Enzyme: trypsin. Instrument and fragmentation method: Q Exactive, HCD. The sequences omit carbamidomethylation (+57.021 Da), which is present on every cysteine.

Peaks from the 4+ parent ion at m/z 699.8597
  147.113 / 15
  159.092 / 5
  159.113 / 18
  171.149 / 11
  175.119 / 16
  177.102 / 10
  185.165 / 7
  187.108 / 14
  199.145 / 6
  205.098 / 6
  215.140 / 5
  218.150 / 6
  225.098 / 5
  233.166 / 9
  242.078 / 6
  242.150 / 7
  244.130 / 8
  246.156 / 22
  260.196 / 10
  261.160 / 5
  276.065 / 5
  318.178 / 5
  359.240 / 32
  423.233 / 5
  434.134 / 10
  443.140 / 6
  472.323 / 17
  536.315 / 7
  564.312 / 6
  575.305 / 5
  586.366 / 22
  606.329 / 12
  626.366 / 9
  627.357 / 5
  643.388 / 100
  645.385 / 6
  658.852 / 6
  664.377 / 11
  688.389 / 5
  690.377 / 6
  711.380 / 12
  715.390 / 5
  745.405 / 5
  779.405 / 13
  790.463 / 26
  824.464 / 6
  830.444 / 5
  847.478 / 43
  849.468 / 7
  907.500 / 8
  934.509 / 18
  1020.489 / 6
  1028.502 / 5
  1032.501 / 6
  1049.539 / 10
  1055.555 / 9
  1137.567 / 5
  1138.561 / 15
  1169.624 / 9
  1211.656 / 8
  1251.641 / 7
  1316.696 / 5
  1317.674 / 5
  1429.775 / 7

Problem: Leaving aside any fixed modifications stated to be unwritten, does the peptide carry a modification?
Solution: No.

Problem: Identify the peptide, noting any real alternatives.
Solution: VVSHLQDKYVFITGCDSGFGNLLAR - near certain

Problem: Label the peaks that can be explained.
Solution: 159.113 is internal VS-CO, 171.149 is a2+, 175.119 is y1+, 177.102 is internal GF-CO, 187.108 is internal VS, 199.145 is b2+, 205.098 is internal GF, 215.140 is internal IT, 225.098 is internal SH, 233.166 is internal FI-CO, 242.150 is internal LQ, 244.130 is internal DK, 246.156 is y2+, 261.160 is internal FI, 276.065 is internal CD, 359.240 is y3+, 423.233 is b4+, 434.134 is internal TGCD, 472.323 is y4+, 536.315 is b5+, 586.366 is y5+, 626.366 is y6-NH3+, 643.388 is y6+, 658.852 is b11++, 664.377 is b6+, 715.390 is b12++, 779.405 is b7+, 790.463 is y7+, 830.444 is y8-NH3+, 847.478 is y8+, 907.500 is b8+, 934.509 is y9+, 1032.501 is y10-NH3+, 1049.539 is y10+, 1169.624 is b10+, 1316.696 is b11+, 1429.775 is b12+

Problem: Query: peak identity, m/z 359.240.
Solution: m/z 359.240 is due to y3+, that is, the last 3 residues (LAR), charge 1+.

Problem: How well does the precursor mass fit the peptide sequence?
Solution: Calc. m/z 699.8589, error +1.1 ppm.

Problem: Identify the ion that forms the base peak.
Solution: What appears at m/z 643.388 is y6+, namely the last 6 residues (GNLLAR), charge 1+.